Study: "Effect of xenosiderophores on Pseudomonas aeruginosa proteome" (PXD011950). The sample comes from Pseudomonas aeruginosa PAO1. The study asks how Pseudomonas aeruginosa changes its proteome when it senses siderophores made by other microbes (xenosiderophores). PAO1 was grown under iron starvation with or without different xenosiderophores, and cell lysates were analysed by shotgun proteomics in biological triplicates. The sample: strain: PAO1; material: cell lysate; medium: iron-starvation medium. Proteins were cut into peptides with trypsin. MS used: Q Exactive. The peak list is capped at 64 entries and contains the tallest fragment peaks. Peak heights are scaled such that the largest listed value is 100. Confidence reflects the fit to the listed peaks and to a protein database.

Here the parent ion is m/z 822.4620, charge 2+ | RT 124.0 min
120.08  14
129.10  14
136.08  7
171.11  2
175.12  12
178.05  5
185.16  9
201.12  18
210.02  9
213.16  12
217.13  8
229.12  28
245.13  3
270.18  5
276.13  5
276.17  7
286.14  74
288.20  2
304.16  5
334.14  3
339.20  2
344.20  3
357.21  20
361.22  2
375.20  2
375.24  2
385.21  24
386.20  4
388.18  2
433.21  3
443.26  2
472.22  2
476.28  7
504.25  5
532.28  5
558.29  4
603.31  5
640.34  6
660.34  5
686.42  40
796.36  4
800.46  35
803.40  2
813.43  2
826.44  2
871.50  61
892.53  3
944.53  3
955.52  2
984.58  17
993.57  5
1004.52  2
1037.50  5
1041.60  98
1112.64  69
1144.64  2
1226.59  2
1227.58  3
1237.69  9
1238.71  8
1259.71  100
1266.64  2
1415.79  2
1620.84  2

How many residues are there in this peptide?
The peptide is 16 residues long.

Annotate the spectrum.
120.08 [F immonium]; 171.11 [int(LG)]; 175.12 [y1]; 201.12 [a2]; 229.12 [b2]; 270.18 [int(LGV)]; 276.13 [int(FAG)]; 276.17 [y2]; 286.14 [b3]; 304.16 [int(GVF)]; 357.21 [a4]; 385.21 [b4]; 476.28 [y4]; 532.28 [b5]; 603.31 [b6]; 660.34 [b7]; 686.42 [y6]; 800.46 [y7]; 871.50 [y8]; 984.58 [y9]; 1041.60 [y10]; 1112.64 [y11]; 1259.71 [y12]; 1415.79 [y14]

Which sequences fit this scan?
DLGVFAGLANPLTVTR (confidence 99%)

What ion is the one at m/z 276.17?
What appears at m/z 276.17 is y2, namely the last 2 residues (TR), charge 1+.

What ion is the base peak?
m/z 1259.71: y12, the last 12 residues (FAGLANPLTVTR), charge 1+.

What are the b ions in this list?
b2, b3, b4, b5, b6 and b7.

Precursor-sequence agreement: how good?
Compared with the calculated m/z (822.4594), the error amounts to +3.2 ppm.